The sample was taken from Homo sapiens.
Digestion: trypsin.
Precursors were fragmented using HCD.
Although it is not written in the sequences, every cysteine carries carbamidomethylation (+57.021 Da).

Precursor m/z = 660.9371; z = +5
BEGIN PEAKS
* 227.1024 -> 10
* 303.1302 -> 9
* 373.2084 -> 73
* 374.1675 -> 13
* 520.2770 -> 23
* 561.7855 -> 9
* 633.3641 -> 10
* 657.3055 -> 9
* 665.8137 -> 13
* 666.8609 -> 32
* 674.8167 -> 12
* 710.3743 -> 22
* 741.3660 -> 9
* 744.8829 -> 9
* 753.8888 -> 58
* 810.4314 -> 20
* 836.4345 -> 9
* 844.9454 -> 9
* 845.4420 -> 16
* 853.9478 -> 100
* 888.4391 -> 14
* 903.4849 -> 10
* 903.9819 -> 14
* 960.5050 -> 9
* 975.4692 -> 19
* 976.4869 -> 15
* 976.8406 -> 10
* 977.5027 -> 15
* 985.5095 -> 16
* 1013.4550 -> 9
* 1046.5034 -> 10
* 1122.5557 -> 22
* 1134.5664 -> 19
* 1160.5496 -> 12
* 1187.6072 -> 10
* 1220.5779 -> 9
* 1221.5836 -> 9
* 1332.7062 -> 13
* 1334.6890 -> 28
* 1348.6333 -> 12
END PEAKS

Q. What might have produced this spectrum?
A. {"STNASFTLGHGFQFVSLSSPLHNHTLFPEK": "99%"}

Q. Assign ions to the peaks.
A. {"internal PE": 227.1024, "b3": 303.1302, "y3": 373.2084, "b4": 374.1675, "y4": 520.2770, "y9²⁺": 561.7855, "y5": 633.3641, "b13-H2O²⁺": 665.8137, "y11²⁺": 666.8609, "b13²⁺": 674.8167, "y12²⁺": 710.3743, "y13-H2O²⁺": 744.8829, "y13²⁺": 753.8888, "y14²⁺": 810.4314, "y15-H2O²⁺": 844.9454, "y15-NH3²⁺": 845.4420, "y15²⁺": 853.9478, "y16²⁺": 903.4849, "y16²⁺ M+1": 903.9819, "y8": 985.5095, "y20-NH3²⁺": 1134.5664, "b12": 1220.5779, "b12 M+1": 1221.5836, "y11": 1332.7062, "b13": 1348.6333}

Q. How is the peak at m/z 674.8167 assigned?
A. m/z 674.8167 is labelled b13²⁺, which refers to the first 13 residues (STNASFTLGHGFQ), charge 2+.

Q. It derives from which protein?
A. Zinc finger protein 281 (ZNF281, Q9Y2X9), residues 679 to 708.